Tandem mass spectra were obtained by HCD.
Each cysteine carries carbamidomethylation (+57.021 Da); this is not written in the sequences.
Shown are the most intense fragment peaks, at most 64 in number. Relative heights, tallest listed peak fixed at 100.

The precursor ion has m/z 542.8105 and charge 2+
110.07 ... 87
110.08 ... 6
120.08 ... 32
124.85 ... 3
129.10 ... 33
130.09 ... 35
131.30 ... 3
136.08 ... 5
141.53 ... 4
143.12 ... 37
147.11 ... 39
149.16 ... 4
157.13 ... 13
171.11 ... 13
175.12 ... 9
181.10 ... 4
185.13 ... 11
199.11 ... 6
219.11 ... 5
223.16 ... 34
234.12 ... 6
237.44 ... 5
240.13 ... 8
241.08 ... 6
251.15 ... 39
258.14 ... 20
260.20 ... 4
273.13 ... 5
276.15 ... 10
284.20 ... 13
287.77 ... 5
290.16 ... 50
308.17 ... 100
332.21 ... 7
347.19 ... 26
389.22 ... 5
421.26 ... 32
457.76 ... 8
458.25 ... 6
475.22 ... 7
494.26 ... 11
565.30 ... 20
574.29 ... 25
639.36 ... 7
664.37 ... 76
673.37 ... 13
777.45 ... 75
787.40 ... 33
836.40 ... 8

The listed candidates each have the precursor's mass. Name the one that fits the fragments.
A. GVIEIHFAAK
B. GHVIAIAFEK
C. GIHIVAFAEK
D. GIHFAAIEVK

Best fit: C
A count of matched b and y ions gives 1 for A, 3 for B, 11 for C and 5 for D.

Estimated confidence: confident, 99%
Peak labels: 110.07 is imm(H), 120.08 is imm(F), 129.10 is y(1)-18, 130.09 is y(1)-17, 143.12 is a(2), 147.11 is y(1), 171.11 is b(2), 219.11 is internal AF, 223.16 is internal IH-28, 251.15 is internal IH, 258.14 is y(2)-18, 276.15 is y(2), 284.20 is internal IVA, 290.16 is b(3)-18, 308.17 is b(3), 347.19 is y(3), 389.22 is internal VAFA, 421.26 is b(4), 457.76 is y(8)^2+, 494.26 is y(4), 565.30 is y(5), 664.37 is y(6), 777.45 is y(7)